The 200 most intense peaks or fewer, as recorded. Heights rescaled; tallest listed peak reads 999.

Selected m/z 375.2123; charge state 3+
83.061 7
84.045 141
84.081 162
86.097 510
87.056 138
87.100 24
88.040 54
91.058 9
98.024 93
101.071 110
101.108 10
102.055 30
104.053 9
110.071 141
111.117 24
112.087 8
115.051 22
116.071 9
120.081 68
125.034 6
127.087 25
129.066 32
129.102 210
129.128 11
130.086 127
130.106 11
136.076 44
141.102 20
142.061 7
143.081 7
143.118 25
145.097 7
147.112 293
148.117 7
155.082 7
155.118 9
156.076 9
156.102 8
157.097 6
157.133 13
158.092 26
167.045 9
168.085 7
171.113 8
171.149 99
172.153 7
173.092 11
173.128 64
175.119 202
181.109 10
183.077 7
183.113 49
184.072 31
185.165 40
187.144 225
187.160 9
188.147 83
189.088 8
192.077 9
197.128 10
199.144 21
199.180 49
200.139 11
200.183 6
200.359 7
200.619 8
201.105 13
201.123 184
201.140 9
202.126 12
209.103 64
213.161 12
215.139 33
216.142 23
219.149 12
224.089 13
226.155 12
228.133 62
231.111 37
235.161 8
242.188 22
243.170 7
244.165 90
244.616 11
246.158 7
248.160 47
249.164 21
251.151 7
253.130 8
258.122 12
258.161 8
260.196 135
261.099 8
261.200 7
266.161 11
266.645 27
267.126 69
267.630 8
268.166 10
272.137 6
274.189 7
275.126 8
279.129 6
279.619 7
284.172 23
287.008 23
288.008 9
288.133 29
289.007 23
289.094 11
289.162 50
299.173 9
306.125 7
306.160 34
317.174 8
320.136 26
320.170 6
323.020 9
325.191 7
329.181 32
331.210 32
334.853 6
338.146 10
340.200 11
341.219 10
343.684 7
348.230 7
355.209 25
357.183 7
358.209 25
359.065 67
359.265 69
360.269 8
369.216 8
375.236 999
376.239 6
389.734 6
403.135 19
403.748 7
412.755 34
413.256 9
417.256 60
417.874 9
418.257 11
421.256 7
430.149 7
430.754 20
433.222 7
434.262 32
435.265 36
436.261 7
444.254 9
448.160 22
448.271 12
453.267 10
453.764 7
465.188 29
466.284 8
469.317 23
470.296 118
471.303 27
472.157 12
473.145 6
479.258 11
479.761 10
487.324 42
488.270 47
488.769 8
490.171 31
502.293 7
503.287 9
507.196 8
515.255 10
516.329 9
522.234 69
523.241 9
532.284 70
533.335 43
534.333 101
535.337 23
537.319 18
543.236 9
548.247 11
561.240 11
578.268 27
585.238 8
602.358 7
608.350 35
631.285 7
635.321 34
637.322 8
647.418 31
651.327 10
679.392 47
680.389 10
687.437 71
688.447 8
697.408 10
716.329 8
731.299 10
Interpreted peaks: 84.045: imm. Q-NH3 | 84.081: imm. K-NH3 | 86.097: imm. L/I | 87.056: a1 | 87.100: imm. L/I isotope | 101.071: imm. Q | 101.108: imm. K | 110.071: imm. H | 129.102: y1-H2O | 130.086: y1-NH3 | 130.106: y1-H2O isotope | 147.112: y1 | 148.117: y1 isotope | 242.188: y2-H2O | 243.170: y2-NH3 | 244.165: y4++ | 260.196: y2 | 261.200: y2 isotope | 272.137: a3 | 329.181: int SIQ | 341.219: int IQV | 359.265: y3 | 360.269: y3 isotope | 403.748: y7-H2O++ | 412.755: y7++ | 413.256: y7++ isotope | 448.271: y8++ | 470.296: y4-NH3 | 471.303: y4-NH3 isotope | 487.324: y4 | 507.196: b5-NH3 | 687.437: y6
Sequence: NNAHSIQVLK
Est. probability: 0.99
Mods: none | Chemical formula: C48H82N16O15 | Intensity explained: 34% | Bond coverage: 7 of 9 | Protein: Guanine nucleotide-binding protein-like 3 (Gnl3, Q8CI11) | Protein's organism: Mus musculus | Observed mass: 1122.615 Da

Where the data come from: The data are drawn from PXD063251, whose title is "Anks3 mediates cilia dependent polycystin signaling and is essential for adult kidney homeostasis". Taxon: Mus musculus. Recorded for this sample: strain: Pkd1 flox/flox; Pax8rtTA; TetOCre; material: primary kidney cell culture; extract: anti-Anks3 immunoprecipitate, 75 kDa gel band. Proteins were cut into peptides with trypsin. Instrument: Q Exactive Plus.